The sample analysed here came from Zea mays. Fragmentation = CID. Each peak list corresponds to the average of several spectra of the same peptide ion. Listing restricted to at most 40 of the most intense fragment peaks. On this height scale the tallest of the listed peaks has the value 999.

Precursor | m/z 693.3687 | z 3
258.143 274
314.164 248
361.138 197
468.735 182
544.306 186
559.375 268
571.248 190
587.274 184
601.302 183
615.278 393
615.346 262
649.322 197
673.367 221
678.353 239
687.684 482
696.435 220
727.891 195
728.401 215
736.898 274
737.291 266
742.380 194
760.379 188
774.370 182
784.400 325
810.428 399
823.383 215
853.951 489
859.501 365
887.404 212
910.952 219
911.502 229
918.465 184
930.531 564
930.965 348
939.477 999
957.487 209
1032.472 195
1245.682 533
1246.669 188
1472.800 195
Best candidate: SLGNSFQVDTVAYHLSVLK 0.99
Modified residues: none | Backbone bonds with an ion: 10 of 18 | Residues whose order the peaks leave open: S1-L2, Q7-V8, D9-V11, L15-K19
Ions assigned: b3 258.143 | y5 559.375 | p-NH3³⁺ 687.684 | y6 696.435 | y13-H2O²⁺ 727.891 | y13-NH3²⁺ 728.401 | y13²⁺ 736.898 | y14²⁺ 810.428 | y15²⁺ 853.951 | y7 859.501 | y16²⁺ 910.952 | y8 930.531 | y17-NH3²⁺ 930.965 | y17²⁺ 939.477 | b18-H2O²⁺ 957.487 | b10-NH3 1032.472 | y11 1245.682 | y11 isotope 1246.669 | y13 1472.800